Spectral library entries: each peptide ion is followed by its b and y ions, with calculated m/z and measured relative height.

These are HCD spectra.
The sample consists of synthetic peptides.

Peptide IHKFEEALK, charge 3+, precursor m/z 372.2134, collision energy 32
147.113 1.000 y1
251.150 0.450 b2
260.197 0.410 y2
331.234 0.330 y3
379.245 0.070 b3
392.703 0.050 b6(2+)
428.222 0.100 b7(2+)
432.745 0.110 y7(2+)
460.277 0.270 y4
501.274 0.550 y8(2+)
526.314 0.060 b4
589.319 0.180 y5
655.356 0.040 b5
736.388 0.670 y6
784.399 0.040 b6
855.436 0.200 b7
864.483 0.320 y7

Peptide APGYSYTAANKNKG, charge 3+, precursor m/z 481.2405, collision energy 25
169.097 0.192 b2
226.119 0.038 b3
316.180 0.038 y6(2+)
483.754 0.077 y9(2+)
527.270 0.231 y10(2+)
560.315 0.077 y5
608.801 0.115 y11(2+)
631.352 0.077 y6
637.312 1.000 y12(2+)
685.839 0.308 y13(2+)
702.389 0.077 y7

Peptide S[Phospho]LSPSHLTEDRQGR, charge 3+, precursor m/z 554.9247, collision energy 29
175.119 0.010 y1
258.654 0.080 y4(2+)
281.090 0.070 b2
316.167 0.150 y5(2+)
360.199 0.020 y3
368.122 0.050 b3
431.212 0.050 y7(2+)
487.754 0.040 y8(2+)
556.284 0.090 y9(2+)
599.800 0.200 y10(2+)
648.326 1.000 y11(2+)
691.842 0.380 y12(2+)
748.384 0.020 y13(2+)

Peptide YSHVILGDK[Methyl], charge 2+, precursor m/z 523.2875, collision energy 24
161.128 0.060 y1
251.103 0.040 b2
333.177 0.060 y3
388.162 0.180 b3
398.240 1.000 y7(2+)
441.756 0.270 y8(2+)
446.261 0.080 y4
487.230 0.130 b4
559.345 0.280 y5
600.314 0.050 b5
658.413 0.270 y6
713.398 0.040 b6
795.472 0.090 y7
882.504 0.020 y8
885.446 0.040 b8

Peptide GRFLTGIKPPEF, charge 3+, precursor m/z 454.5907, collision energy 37
166.086 1.000 y1
214.130 0.260 b2
288.169 0.050 b5(2+)
295.129 0.020 y2
361.198 0.270 b3
392.182 0.170 y3
474.282 0.280 b4
485.795 0.410 b9(2+)
489.234 0.730 y4
534.322 0.020 b10(2+)
575.330 0.060 b5
598.843 0.030 b11(2+)
617.329 0.140 y5
632.352 0.310 b6
745.436 0.280 b7
787.435 0.020 y7
873.531 0.270 b8
970.583 0.010 b9

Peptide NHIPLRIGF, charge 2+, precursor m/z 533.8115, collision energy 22
166.086 0.030 y1
252.109 0.480 b2
365.193 0.660 b3
422.761 0.020 b7(2+)
476.790 0.070 y8(2+)
575.330 0.050 b5
702.430 1.000 y6
815.514 0.290 y7

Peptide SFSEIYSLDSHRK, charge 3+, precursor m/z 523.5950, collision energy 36
147.113 0.050 y1
235.108 0.450 b2
264.156 0.080 y4(2+)
303.214 0.110 y2
321.670 0.040 y5(2+)
322.140 0.070 b3
378.212 0.100 y6(2+)
421.728 0.260 y7(2+)
440.273 0.130 y3
451.182 0.020 b4
503.259 0.550 y8(2+)
527.305 0.690 y4
559.801 0.330 y9(2+)
624.323 0.120 y10(2+)
642.332 0.610 y5
667.839 0.360 y11(2+)
755.416 0.360 y6
842.448 1.000 y7
1005.511 0.830 y8
1118.595 0.160 y9

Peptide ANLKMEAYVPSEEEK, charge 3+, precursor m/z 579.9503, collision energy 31
147.113 0.030 y1
276.155 0.040 y2
359.666 0.350 y6(2+)
379.697 0.010 b7(2+)
405.198 0.030 y3
409.201 0.010 y7(2+)
427.266 0.030 b4
461.229 0.020 b8(2+)
534.241 0.040 y4
558.307 0.010 b5
621.273 0.120 y5
687.349 0.040 b6
718.325 1.000 y6
758.387 0.170 b7
817.394 0.070 y7
921.450 0.290 b8
980.457 0.020 y8
1020.518 0.030 b9

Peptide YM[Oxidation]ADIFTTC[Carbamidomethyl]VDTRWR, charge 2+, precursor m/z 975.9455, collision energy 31
175.119 0.087 y1
311.106 0.087 b2
361.198 0.043 y2
497.170 0.130 b4
547.264 0.043 y8(2+)
618.347 0.522 y4
671.322 0.087 y10(2+)
727.864 1.000 y11(2+)
733.374 0.043 y5
785.378 0.043 y12(2+)
820.896 0.130 y13(2+)
1194.568 0.087 y9
1341.637 0.043 y10

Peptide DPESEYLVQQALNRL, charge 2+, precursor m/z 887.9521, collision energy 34
213.087 0.470 b2
288.203 0.120 y2
342.130 0.610 b3
402.246 0.300 y3
429.162 0.240 b4
515.330 0.250 y4
558.204 0.350 b5
586.367 0.340 y5
714.426 0.420 y6
721.268 0.390 b6
834.352 0.240 b7
842.484 0.950 y7
933.420 0.070 b8
941.553 1.000 y8
1054.637 0.700 y9
1061.479 0.010 b9
1217.700 0.690 y10
1346.743 0.300 y11
1433.775 0.440 y12
1562.817 0.110 y13

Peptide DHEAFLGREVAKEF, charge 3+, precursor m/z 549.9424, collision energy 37
166.086 0.370 y1
253.093 1.000 b2
295.129 0.010 y2
382.136 0.290 b3
423.224 0.040 y3
453.173 0.120 b4
463.728 0.010 b8(2+)
494.261 0.010 y4
524.793 0.010 y9(2+)
528.249 0.140 b9(2+)
577.783 0.080 b10(2+)
598.327 0.020 y10(2+)
600.241 0.070 b5
613.302 0.080 b11(2+)
633.846 0.030 y11(2+)
698.367 0.030 y12(2+)
713.325 0.020 b6
741.870 0.020 b13(2+)
935.495 0.040 y8
1048.579 0.040 y9
1055.490 0.020 b9
1154.559 0.020 b10
1195.647 0.010 y10
1225.596 0.020 b11